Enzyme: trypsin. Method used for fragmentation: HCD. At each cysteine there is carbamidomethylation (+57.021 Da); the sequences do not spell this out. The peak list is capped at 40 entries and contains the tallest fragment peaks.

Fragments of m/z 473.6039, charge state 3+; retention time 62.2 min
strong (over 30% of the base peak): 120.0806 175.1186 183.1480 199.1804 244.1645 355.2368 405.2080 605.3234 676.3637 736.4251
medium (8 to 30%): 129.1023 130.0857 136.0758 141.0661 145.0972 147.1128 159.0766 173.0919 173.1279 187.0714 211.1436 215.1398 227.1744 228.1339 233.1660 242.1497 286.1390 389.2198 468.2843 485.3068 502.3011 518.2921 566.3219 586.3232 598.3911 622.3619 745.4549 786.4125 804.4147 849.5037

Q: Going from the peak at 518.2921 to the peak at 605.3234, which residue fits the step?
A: The observed gap, 87.0313, agrees with the residue mass of serine (S), 87.0320.

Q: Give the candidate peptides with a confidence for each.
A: LIQFLQASITER [firm]

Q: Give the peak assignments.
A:
120.08: imm. F
141.07: AS-H2O internal
159.08: AS internal
175.12: y1+
199.18: a2+
215.14: IT internal
227.17: b2+
242.15: IQ internal
355.24: b3+
389.22: IQF internal
405.21: y3+
502.30: b4+
518.29: y4+
605.32: y5+
676.36: y6+
786.41: y7-H2O+
804.41: y7+